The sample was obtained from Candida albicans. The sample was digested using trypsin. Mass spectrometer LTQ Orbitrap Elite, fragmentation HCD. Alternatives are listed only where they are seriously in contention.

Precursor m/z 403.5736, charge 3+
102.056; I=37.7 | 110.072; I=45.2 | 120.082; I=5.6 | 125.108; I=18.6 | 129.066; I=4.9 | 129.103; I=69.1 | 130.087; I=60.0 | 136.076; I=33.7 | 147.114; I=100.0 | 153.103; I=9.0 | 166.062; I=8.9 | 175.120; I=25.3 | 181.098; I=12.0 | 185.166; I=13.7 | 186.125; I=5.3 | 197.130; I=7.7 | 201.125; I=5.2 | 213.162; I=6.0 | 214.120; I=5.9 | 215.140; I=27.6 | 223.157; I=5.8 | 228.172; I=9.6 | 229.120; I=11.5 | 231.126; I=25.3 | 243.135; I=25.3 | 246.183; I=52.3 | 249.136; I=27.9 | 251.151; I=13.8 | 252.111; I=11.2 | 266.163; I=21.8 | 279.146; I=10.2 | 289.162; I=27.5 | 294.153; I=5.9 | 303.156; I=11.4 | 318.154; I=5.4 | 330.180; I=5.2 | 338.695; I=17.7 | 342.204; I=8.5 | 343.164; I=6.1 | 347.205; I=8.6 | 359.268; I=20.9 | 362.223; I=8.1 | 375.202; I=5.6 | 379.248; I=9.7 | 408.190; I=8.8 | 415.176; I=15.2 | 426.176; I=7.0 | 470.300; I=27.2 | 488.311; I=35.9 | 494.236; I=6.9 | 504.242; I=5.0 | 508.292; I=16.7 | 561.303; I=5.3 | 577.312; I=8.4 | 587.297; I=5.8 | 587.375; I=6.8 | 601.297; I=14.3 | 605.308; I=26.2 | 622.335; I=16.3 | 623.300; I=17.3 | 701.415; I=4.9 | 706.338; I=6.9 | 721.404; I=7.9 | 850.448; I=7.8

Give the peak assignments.
147.114 y1, 129.103 y1-H2O, 130.087 y1-NH3, 246.183 y2, 110.072 immonium H, 102.056 immonium E, 488.311 y4, 249.136 b2-NH3, 215.140 internal-LE-CO, 470.300 y4-H2O, 605.308 b5-NH3, 243.135 internal-LE, 266.163 b2, 359.268 y3, 508.292 b4, 622.335 b5, 251.151 internal-HL, 185.166 internal-IV-CO, 229.120 internal-VE, 303.156 b5-NH3(2+), 379.248 b3, 228.172 y2-H2O, 342.204 internal-VEI, 362.223 b3-NH3, 721.404 b6, 850.448 b7, 494.236 internal-HLEN, 587.375 y5, 343.164 internal-ENV, 213.162 internal-IV, 214.120 internal-NV, 223.157 internal-HL-CO, 186.125 internal-NV-CO, 201.125 internal-VE-CO

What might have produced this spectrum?
KHLENVEIVK (0.99)

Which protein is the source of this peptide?
Aconitate hydratase, mitochondrial (ACO1, P82611), residues 44 to 53.